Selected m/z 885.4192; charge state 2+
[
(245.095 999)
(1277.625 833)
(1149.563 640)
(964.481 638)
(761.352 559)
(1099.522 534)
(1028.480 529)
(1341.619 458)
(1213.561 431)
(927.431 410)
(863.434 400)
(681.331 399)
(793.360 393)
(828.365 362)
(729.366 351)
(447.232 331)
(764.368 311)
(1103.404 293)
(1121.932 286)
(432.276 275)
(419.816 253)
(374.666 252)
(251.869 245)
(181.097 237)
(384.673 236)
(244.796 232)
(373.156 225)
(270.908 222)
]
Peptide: LAPM(+15.99)QNATVM(+15.99)AYNASR (confidence 0.99)
Modifications: oxidation on M4 and oxidation on M10; Chemical formula: C73H120N22O25S2; Mass error: +0.1 ppm; Backbone bonds with an ion: 9 of 15; Order not fixed by the main ion series: L1-A2, P3-M4, A11-Y12, N13-R16
Ion assignments: 373.16: int PM(+15.99)Q, 447.23: y4, 681.33: y6, 764.37: y7-CH4SO, 793.36: y14^2+, 828.37: y7, 863.43: y8-CH4SO, 927.43: y8, 964.48: y9-CH4SO, 1028.48: y9, 1099.52: y10, 1149.56: y11-CH4SO, 1213.56: y11, 1277.63: y12-CH4SO, 1341.62: y12

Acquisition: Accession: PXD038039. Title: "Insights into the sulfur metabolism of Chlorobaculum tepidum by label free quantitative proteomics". Source organism: Chlorobaculum tepidum TLS. The digest was prepared with trypsin. Fragmentation technique: HCD.